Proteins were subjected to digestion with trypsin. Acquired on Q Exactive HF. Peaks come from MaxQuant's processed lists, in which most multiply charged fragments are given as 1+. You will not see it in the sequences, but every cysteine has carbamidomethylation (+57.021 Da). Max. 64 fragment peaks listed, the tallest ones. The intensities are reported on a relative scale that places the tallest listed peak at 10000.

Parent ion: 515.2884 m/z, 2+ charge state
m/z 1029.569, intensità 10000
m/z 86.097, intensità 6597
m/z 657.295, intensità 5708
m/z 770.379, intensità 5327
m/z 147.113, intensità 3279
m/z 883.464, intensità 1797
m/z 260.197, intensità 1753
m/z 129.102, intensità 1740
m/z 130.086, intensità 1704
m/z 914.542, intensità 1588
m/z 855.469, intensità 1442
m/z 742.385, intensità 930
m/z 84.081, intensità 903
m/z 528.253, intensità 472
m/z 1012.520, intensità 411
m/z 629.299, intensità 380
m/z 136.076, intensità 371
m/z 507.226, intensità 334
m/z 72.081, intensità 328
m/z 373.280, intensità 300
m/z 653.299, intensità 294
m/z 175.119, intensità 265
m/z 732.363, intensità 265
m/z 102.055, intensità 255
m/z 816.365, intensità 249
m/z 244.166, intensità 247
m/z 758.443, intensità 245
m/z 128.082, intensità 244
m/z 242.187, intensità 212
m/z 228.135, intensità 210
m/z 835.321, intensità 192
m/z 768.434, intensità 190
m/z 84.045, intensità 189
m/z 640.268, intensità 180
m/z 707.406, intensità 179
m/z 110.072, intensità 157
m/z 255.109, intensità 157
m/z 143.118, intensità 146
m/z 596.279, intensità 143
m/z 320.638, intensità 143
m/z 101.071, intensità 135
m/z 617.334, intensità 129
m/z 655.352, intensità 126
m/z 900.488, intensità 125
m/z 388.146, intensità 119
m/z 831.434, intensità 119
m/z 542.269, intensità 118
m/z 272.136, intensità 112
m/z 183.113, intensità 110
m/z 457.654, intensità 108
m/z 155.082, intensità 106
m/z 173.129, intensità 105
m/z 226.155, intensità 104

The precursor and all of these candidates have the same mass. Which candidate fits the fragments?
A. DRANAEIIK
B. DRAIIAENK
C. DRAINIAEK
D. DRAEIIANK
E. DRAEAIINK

A
The matched b and y ions number 10 for A, 5 for B, 5 for C, 5 for D and 6 for E.

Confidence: 99%
Fragment ions:
84.045: imm E-H2O
84.081: imm K-NH3
86.097: imm L/I
102.055: imm E
129.102: y1-H2O+
130.086: y1-NH3+
147.113: y1+
242.187: y2-H2O+
255.109: b2-NH3+
260.197: y2+
272.136: b2+
320.638: b6-NH3++
373.280: y3+
528.253: b5+
629.299: a6+
640.268: b6-NH3+
657.295: b6+
742.385: a7+
758.443: y7+
770.379: b7+
855.469: a8+
883.464: b8+
914.542: y8+
1029.569: parent+